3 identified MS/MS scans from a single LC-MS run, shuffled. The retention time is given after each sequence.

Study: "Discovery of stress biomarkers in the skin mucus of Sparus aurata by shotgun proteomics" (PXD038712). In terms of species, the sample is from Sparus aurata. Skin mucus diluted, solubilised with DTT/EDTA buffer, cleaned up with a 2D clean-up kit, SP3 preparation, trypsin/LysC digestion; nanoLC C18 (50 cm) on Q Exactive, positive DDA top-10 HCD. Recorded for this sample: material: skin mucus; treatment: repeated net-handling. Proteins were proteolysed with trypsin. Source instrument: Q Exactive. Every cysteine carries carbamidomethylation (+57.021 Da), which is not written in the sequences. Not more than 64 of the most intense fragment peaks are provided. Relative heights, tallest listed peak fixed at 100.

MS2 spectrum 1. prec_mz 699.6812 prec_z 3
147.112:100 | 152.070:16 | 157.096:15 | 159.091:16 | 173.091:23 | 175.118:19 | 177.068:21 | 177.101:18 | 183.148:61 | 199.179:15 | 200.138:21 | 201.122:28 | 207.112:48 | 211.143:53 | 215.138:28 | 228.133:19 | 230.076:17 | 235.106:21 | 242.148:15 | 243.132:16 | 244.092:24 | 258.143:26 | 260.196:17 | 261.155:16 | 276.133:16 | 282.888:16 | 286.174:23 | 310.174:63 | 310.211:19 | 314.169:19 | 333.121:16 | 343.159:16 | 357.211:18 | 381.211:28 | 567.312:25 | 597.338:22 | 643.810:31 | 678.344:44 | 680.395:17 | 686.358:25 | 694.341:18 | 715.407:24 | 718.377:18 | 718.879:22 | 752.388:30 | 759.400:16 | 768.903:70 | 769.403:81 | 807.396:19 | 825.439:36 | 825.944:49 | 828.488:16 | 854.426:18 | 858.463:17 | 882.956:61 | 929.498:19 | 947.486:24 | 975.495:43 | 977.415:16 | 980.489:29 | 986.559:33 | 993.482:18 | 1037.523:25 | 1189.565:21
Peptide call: M(ox)GQDLTNEERNLLSVAYK
How sure: 0.99
Interpreted peaks: 147.112 = y1; 177.068 = a2; 258.143 = int SVA; 310.174 = y2; 333.121 = b3; 381.211 = y3; 567.312 = y5; 678.344 = prec-CH4SO³⁺; 680.395 = y6; 718.377 = y12²⁺; 718.879 = y12²⁺ iso1; 768.903 = y13²⁺; 769.403 = y13²⁺ iso1; 825.439 = y14²⁺; 825.944 = y14²⁺ iso1; 882.956 = y15²⁺; 975.495 = y17²⁺
RT: 117.1 min

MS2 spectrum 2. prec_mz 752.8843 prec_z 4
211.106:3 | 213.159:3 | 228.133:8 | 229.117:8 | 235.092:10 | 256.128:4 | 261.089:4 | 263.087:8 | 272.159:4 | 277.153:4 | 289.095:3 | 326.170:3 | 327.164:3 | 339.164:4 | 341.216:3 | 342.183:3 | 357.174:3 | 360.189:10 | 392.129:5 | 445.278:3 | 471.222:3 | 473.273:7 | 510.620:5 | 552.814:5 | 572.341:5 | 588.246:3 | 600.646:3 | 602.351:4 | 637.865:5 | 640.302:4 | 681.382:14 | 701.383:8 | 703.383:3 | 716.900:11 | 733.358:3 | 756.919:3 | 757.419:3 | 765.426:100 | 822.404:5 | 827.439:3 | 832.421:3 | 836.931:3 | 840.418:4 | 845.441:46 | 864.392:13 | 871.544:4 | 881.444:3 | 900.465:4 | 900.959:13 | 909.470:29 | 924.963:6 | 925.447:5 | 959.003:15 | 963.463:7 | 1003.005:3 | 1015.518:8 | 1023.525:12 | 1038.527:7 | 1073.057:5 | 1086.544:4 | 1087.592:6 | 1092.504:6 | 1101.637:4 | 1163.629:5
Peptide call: MMEPVYLVEVQCPASAVGGIYGVLNRR
How sure: 0.99
Interpreted peaks: 211.106 = int VE-H2O; 213.159 = int LV; 228.133 = int VQ; 229.117 = int VE; 235.092 = a2; 256.128 = int PAS; 261.089 = int ME; 263.087 = b2; 277.153 = int YL; 289.095 = int QC; 326.170 = int EPV; 327.164 = int PASA; 339.164 = int EVQ-H2O; 357.174 = int EVQ; 360.189 = int PVY; 392.129 = b3; 473.273 = int PVYL; 510.620 = y15³⁺; 552.814 = y10²⁺; 572.341 = int PVYLV; 588.246 = b5; 602.351 = y11²⁺; 637.865 = y12²⁺; 681.382 = y13²⁺; 701.383 = int PVYLVE; 716.900 = y14²⁺; 756.919 = y15-NH3²⁺; 757.419 = y15-NH3²⁺ iso1; 765.426 = y15²⁺; 836.931 = y16-NH3²⁺; 845.441 = y16²⁺; 864.392 = b7; 900.465 = y17-H2O²⁺; 900.959 = y17-NH3²⁺; 909.470 = y17²⁺; 959.003 = y18²⁺; 963.463 = b8; 1023.525 = y19²⁺; 1073.057 = y20²⁺; 1087.592 = y10-NH3; 1092.504 = b9
RT: 144.3 min

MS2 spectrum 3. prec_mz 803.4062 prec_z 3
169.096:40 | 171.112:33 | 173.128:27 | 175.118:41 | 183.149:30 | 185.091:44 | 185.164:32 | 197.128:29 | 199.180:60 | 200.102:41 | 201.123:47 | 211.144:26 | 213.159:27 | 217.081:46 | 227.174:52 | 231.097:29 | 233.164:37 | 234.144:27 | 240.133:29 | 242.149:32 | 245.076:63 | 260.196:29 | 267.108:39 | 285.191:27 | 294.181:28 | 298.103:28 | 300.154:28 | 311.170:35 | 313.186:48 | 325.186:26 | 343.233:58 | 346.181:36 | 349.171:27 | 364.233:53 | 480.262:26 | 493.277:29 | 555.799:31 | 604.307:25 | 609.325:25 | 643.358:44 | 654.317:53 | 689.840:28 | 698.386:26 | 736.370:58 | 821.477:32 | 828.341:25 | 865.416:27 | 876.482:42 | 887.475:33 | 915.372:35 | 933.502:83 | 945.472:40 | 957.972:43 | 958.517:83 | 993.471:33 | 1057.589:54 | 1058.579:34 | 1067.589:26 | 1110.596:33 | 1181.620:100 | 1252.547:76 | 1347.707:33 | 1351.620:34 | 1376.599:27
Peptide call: IREMIPFAVVGSDQEYQVNGR
How sure: 0.99
Interpreted peaks: 175.118 = y1; 346.181 = y3; 643.358 = b5; 736.370 = y6; 865.416 = y7; 887.475 = b7; 958.517 = b8; 993.471 = y8; 1057.589 = b9; 1252.547 = y11; 1351.620 = y12
Apparently also in the isolation window: AGALLGMSTSYIVPVK (2+, m/z 803.95): 200.102 = b3; 313.186 = b4; 343.233 = y3; 1181.620 = y11
RT: 125.7 min